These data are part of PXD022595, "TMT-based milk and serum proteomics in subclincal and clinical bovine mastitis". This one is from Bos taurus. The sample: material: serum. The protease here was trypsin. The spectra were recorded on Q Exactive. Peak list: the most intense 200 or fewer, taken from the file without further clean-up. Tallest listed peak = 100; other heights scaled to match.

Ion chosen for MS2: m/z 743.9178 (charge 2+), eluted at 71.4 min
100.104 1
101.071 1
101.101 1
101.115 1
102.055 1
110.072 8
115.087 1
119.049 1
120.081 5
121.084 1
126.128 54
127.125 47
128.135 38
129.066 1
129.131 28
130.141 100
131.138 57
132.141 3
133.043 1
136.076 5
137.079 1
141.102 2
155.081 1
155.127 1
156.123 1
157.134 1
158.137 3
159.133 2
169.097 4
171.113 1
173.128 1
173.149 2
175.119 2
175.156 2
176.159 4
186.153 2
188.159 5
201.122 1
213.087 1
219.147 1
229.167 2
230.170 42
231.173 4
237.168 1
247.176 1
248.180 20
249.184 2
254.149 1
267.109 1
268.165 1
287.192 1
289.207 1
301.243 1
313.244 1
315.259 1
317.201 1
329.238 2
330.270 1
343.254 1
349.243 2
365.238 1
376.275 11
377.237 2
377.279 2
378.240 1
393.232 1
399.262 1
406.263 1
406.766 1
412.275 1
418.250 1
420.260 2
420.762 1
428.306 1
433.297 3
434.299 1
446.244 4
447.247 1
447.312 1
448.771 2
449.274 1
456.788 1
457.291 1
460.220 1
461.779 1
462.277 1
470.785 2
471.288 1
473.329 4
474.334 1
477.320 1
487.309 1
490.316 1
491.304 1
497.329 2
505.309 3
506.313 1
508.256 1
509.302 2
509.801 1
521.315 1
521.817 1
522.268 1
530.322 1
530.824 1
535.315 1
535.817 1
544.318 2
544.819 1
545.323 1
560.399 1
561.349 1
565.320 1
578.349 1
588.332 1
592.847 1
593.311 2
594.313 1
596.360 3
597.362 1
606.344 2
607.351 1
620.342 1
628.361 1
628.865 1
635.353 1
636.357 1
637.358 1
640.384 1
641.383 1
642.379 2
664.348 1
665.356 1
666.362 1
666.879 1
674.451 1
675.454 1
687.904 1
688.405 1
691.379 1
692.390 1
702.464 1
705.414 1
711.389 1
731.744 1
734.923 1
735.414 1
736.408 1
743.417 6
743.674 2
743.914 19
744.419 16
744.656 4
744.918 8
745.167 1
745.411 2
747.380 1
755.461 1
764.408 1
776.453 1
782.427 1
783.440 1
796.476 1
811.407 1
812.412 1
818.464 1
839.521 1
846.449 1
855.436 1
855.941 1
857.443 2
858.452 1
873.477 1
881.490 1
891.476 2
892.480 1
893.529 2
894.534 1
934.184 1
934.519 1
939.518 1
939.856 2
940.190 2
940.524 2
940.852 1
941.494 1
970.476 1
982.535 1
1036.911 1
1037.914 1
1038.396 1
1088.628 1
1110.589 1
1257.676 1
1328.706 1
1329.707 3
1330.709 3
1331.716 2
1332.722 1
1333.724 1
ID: (+229.16)-FQTVADYGK(+229.16) (near certain, 99%)
Modified residues: a TMT 6/10/11-plex tag on the N-terminus and a TMT 6/10/11-plex tag on K9
Calculated monoisotopic mass: 1485.8233 Da
Share of listed intensity explained: 69%
Backbone bonds with an ion: 8 of 8
Stretches of unproven order: none
Fragment assignments: tag reporter 130.141, tag reporter 131.138, tag reporter 126.128, tag reporter 127.125, cleaved tag 230.170, tag reporter 128.135, tag reporter 129.131, precursor(2+) 743.914, precursor(2+) 13C 744.419, y1 376.275, precursor(2+) 13C2 744.918, imm. Y 136.076, imm. F 120.081, cleaved tag 13C 231.173, y3 596.360, y2 433.297, tag reporter 13C 132.141, b6 891.476, b1 377.237, b3 606.344, y1 13C 377.279, a1 349.243, y5 782.427, b4 705.414, y4 711.389, b6 13C 892.480, y3 13C 597.362, imm. Q 101.071, y5-H2O 764.408, imm. F 13C 121.084, y6 881.490, y7 982.535, a3 578.349, precursor-NH3(2+) 735.414, y2 13C 434.299, b5 776.453, b3 13C 607.351, y8 1110.589, precursor-H2O(2+) 734.923, b6-H2O 873.477, imm. Y 13C 137.079, b1 13C 378.240, b3-H2O 588.332